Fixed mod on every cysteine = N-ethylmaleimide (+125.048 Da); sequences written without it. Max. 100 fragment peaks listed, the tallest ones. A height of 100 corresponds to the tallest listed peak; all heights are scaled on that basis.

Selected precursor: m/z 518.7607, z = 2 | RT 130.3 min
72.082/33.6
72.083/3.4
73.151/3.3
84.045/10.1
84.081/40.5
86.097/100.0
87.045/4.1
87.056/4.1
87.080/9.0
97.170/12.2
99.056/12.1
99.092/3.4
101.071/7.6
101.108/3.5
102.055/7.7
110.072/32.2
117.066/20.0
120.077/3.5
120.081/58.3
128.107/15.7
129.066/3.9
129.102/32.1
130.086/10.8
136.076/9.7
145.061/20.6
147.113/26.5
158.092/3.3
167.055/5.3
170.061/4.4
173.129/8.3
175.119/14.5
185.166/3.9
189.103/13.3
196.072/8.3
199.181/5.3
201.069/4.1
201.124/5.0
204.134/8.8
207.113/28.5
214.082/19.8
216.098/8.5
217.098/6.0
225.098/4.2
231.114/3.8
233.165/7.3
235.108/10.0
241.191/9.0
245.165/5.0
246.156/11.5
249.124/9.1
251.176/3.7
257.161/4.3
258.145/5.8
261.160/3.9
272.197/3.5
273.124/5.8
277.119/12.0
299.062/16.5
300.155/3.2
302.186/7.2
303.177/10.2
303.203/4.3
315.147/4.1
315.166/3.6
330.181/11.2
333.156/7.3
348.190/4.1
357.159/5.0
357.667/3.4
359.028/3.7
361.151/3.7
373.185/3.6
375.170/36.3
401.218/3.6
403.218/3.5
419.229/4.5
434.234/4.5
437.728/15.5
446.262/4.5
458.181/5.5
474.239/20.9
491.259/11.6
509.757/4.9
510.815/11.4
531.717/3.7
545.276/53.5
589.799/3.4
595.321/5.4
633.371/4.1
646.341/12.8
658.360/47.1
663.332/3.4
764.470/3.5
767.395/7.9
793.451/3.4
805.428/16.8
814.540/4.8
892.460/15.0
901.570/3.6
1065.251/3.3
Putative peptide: GSSFLAVCK
Estimated confidence: 99%
PTMs: only the fixed ones
Monoisotopic mass: 1035.5059 Da
Precursor error: +0.9 ppm
Bond coverage: 7 of 8
Source protein: RNA helicase (Mtr4, Q9Y134)
Residues whose order the peaks leave open: G1-S2
Ions assigned:
72.082 immonium V
84.081 immonium K-NH3
86.097 immonium L/I
101.108 immonium K
117.066 a2
120.081 immonium F
129.102 y1-H2O
130.086 y1-NH3
145.061 b2
147.113 y1
207.113 SF-CO internal
214.082 b3-H2O
217.098 SF-H2O internal
233.165 FL-CO internal
235.108 SF internal
261.160 FL internal
330.181 SFL-H2O internal
348.190 SFL internal
357.159 y2-H2O
361.151 b4-H2O
375.170 y2
403.218 y6++
419.229 SFLA internal
437.728 y7-H2O++
474.239 y3
509.757 precursor-H2O++
545.276 y4
658.360 y5
805.428 y6
892.460 y7

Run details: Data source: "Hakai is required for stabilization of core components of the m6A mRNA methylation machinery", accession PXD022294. Sample species: Drosophila melanogaster. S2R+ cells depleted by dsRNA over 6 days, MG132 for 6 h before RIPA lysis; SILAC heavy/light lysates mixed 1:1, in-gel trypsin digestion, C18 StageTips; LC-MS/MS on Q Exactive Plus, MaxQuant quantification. Sample conditions: strain: S2R+; material: cells; genotype: control knockdown (lacZ dsRNA). Digestion enzyme: trypsin. Mass spectrometer: Q Exactive Plus. Fragmentation method: HCD.